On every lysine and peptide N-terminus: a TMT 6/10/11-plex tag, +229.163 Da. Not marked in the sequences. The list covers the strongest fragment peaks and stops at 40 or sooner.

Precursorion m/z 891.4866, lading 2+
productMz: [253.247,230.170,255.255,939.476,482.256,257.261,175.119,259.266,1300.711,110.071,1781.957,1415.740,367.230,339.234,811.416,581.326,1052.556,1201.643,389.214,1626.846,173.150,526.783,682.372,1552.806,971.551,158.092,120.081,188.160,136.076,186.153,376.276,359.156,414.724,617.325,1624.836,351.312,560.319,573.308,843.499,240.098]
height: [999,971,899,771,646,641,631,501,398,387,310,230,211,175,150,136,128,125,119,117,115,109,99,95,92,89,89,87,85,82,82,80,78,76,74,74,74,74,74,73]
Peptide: HDVTEQLLVEVDR, confident, 99%
Modified residues: only the fixed ones; Calculated monoisotopic mass: 1780.9522 Da; Error: +3.6 ppm; Matched intensity: 59%; Backbone bonds with an ion: 10 of 12; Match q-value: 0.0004; Protein: UDP-glucuronate decarboxylase (KIW84_057832, A0A9D4X711); Position in protein: 88-100; Protein's organism: Pisum sativum; Residues whose order the peaks leave open: V9-E10, V11-D12
Ion assignments: 110.071: imm(H), 158.092: y1-NH3, 175.119: y1, 230.170: intact tag, 339.234: a1, 359.156: int. TEQ, 367.230: b1, 389.214: y3, 482.256: b2, 526.783: b7++, 581.326: b3, 617.325: y5, 682.372: b4, 811.416: b5, 843.499: y7, 939.476: b6, 971.551: y8, 1052.556: b7, 1201.643: y10, 1300.711: y11, 1415.740: y12, 1781.957: prec

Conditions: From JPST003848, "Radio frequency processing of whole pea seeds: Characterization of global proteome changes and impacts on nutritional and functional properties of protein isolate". The sample originates from Lathyrus oleraceus subsp. oleraceus. The sample: material: seed protein isolate. Digested with trypsin. Instrument: Q Exactive.